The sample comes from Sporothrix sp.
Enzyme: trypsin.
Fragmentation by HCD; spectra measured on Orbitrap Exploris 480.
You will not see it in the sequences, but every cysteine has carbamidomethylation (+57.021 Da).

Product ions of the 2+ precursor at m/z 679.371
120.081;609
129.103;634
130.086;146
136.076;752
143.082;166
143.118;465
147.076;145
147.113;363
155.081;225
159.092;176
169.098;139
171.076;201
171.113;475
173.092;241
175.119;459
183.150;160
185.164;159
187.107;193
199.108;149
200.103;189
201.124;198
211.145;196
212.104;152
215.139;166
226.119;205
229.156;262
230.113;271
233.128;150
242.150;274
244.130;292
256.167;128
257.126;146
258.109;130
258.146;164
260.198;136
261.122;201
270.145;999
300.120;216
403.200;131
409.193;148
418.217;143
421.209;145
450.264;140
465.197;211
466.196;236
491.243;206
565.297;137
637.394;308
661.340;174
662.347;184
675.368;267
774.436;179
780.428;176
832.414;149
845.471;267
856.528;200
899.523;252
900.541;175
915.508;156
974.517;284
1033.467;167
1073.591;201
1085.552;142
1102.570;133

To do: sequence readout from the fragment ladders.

The precursor at m/z 679.371 with charge 2+ has a neutral mass of 1356.727 Da.

Take water plus a proton (19.018) as the start and read the y series from the C-terminus:
y1 147.113: +128.095 = K
y? 491.243: +344.130 = residues left unassigned
y? 675.368: +184.125 = possibly A + L/I (order not shown)
y? 774.436: +99.068 = V
y? 845.471: +71.035 = A
y? 974.517: +129.046 = E
y? 1102.570: +128.053 = Q
Remaining mass between the last y ion and MH+: 255.16 = possibly R + V (order not shown)

The b series goes from the N-terminus, and its starting value is a proton (1.007):
b2 143.082: +142.075 = perhaps A + A
b3 256.167: +113.085 = L/I

These singly charged ions give only part of the sequence: <gap 142.075>LQEAV<gap 184.125><gap 344.130>K. Each L may be isoleucine.

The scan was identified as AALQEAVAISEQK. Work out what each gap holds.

142.075 Da is AA, whose residues add up to 142.074.
184.125 Da is AI, whose residues add up to 184.121.
344.130 Da is SEQ, whose residues add up to 344.133.
The peptide's calculated mass is 1356.725 Da.

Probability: 99%
Fragment annotation:
129.103,y1-H2O
147.113,y1
974.517,y9
675.368,y6
845.471,y8
491.243,y4
774.436,y7
143.082,b2
258.146,y2-NH3
130.086,y1-NH3
1085.552,y10-NH3
1102.570,y10
256.167,b3